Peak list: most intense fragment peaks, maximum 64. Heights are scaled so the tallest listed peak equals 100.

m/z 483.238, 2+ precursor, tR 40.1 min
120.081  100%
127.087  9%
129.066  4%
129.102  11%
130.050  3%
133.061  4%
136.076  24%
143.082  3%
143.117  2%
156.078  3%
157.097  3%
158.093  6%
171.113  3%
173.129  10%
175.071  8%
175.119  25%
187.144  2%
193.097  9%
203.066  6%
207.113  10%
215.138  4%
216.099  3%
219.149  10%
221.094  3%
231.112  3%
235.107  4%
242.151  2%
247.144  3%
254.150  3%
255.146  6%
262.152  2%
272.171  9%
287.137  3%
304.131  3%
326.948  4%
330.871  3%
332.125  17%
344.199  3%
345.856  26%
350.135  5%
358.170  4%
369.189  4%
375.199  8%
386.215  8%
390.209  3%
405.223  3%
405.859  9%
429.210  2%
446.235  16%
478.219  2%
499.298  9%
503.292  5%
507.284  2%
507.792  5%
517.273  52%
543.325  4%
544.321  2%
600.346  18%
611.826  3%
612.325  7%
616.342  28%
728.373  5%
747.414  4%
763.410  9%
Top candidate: DSFVAAAER
Est. probability: 0.99
Also possible: none in contention
Modified residues: none
Chemical formula: C41H64N12O15
Calculated monoisotopic mass: 964.4614 Da
Intensity explained: 57%
Bonds covered: 6 of 8
Protein: Cilia- and flagella-associated protein 44 (PTSG_02254, F2U1N3)
Taxon: Salpingoeca rosetta
Observed mass: 964.461 Da
Stretches of unproven order: D1-S2, A7-E8
Assignments: F immonium 120.081 | internal AA 143.082 | internal VA-CO 143.117 | y1-NH3 158.093 | internal VA 171.113 | a2 175.071 | y1 175.119 | b2 203.066 | internal SF-CO 207.113 | internal FV-CO 219.149 | internal SF 235.107 | internal VAA 242.151 | internal FV 247.144 | y2-NH3 287.137 | b3-H2O 332.125 | b3 350.135 | y3-NH3 358.170 | y3 375.199 | y4-NH3 429.210 | y4 446.235 | y5 517.273 | y6 616.342 | y7 763.410
Another precursor seems to contribute: AGSFTINPR, charge 2, m/z 481.76; its peaks: b2 129.066 | b3 216.099 | y2 272.171 | y3 386.215 | y4 499.298 | y5 600.346 | y6 747.414

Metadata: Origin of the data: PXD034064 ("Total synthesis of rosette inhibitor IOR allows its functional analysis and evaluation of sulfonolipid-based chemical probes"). Photoaffinity probe (7.5 µM) labelling with UV crosslinking, then click chemistry to biotin-TAMRA. Streptavidin enrichment with on-bead trypsin/Lys-C digestion, or in-gel digestion. Nano-LC on a 50 cm C18 column, DDA on Q Exactive Plus/HF. The sample was digested using trypsin.